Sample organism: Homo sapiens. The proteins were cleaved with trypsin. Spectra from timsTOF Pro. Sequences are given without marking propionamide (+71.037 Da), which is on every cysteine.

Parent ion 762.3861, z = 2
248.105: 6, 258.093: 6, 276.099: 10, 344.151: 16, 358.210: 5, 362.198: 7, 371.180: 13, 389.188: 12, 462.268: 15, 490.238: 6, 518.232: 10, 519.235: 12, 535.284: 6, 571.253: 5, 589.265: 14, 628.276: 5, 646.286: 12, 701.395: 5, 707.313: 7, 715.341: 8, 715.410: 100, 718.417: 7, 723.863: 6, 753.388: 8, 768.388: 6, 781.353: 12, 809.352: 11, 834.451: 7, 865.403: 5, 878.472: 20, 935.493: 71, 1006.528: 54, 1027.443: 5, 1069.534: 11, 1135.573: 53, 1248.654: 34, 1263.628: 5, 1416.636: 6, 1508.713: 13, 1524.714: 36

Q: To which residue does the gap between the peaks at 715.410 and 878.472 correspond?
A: The residue matching the gap of 163.062 is tyrosine (Y), residue mass 163.063.

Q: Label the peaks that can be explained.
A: [(248.105, "a2"), (258.093, "b2-H2O"), (276.099, "b2"), (358.210, "y7 2+"), (371.180, "b3-H2O"), (389.188, "b3"), (462.268, "y4"), (518.232, "b4"), (571.253, "b5-H2O"), (589.265, "b5"), (628.276, "b6-H2O"), (646.286, "b6"), (715.410, "y7"), (781.353, "a7"), (809.352, "b7"), (878.472, "y8"), (935.493, "y9"), (1006.528, "y10"), (1135.573, "y11"), (1248.654, "y12")]

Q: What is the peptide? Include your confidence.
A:
- CTIEAGYPGVLSSR, 99%